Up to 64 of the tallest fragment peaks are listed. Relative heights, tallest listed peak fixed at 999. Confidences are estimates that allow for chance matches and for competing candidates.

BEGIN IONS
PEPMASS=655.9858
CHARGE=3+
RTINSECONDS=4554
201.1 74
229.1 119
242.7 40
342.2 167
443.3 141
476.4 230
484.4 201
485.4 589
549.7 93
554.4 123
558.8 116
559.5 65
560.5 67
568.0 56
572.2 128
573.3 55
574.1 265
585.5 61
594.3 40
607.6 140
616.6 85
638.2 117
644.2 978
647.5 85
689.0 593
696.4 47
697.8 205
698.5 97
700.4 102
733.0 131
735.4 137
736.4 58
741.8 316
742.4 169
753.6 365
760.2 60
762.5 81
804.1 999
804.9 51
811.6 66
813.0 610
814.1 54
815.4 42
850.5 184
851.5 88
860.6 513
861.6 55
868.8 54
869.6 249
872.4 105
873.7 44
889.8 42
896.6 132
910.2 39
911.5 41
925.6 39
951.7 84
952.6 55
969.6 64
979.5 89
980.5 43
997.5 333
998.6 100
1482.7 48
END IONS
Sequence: DLLTEYDFPGDDTPIVR (prob. 99%)
Formula: C88H132N20O31
Precursor mass error: -0.6 ppm
Matched intensity: 74%
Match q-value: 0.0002
Neutral mass: 1964.936 Da
Peak labels: a2 = 201.1 | b2 = 229.1 | y4²⁺ = 242.7 | b3 = 342.2 | b4 = 443.3 | y9-H2O²⁺ = 476.4 | y4 = 484.4 | y9²⁺ = 485.4 | b5-H2O = 554.4 | y10²⁺ = 558.8 | b5 = 572.2 | b5 13C = 573.3 | y5 = 585.5 | y11-H2O²⁺ = 607.6 | y11²⁺ = 616.6 | y12-H2O²⁺ = 689.0 | y12²⁺ = 697.8 | y6 = 700.4 | b13-H2O²⁺ = 733.0 | b6 = 735.4 | b6 13C = 736.4 | b13²⁺ = 741.8 | y13-H2O²⁺ = 753.6 | y13²⁺ = 762.5 | y14-H2O²⁺ = 804.1 | y14²⁺ = 813.0 | y7 = 815.4 | b7 = 850.5 | b7 13C = 851.5 | y15-H2O²⁺ = 860.6 | y15²⁺ = 869.6 | y8 = 872.4 | b16²⁺ = 896.6 | y9 = 969.6 | b8-H2O = 979.5 | b8-H2O 13C = 980.5 | b8 = 997.5 | b8 13C = 998.6 | b13 = 1482.7

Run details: The sample comes from Clostridioides difficile 630. Proteins were subjected to digestion with trypsin. Measured on LTQ Orbitrap Velos (CID). Low-resolution MS/MS; allow 0.5 m/z on fragment masses.